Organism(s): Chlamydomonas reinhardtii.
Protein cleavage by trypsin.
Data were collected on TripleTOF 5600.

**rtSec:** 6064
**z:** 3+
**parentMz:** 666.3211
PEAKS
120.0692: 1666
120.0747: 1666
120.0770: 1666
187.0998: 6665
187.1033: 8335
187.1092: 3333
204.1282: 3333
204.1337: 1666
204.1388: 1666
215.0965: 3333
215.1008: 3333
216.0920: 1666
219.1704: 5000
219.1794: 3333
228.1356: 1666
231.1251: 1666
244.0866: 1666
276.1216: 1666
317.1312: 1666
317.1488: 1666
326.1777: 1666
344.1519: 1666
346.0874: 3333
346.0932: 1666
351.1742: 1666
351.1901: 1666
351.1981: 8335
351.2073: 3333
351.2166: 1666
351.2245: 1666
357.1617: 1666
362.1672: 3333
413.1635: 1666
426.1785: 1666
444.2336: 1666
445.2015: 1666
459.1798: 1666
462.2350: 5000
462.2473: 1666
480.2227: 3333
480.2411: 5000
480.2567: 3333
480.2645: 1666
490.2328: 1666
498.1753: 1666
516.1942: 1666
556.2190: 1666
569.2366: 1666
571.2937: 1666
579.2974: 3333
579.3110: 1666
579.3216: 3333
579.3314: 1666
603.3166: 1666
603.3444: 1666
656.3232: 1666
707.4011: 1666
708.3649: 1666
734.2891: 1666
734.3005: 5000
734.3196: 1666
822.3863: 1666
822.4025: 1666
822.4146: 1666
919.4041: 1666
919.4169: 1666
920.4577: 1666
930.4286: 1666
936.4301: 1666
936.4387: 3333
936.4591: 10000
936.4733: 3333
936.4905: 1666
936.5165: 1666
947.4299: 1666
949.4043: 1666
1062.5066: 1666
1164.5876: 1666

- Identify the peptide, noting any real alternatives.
  DVFAGIDDDINDQVEFGK
Confidence: 99%

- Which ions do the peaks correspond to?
  204.1337: y2, 351.1981: y3, 480.2411: y4, 579.3110: y5, 822.4025: y7, 936.4387: y8, 215.1008: b2, 362.1672: b3, 490.2328: b5, 603.3166: b6, 462.2350: y4-H2O, 919.4169: y8-NH3, 187.1092: a2, 346.0874: DDD internal

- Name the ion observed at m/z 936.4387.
  The annotation at m/z 936.4387 is y8, which stands for the last 8 residues (NDQVEFGK), charge 1+.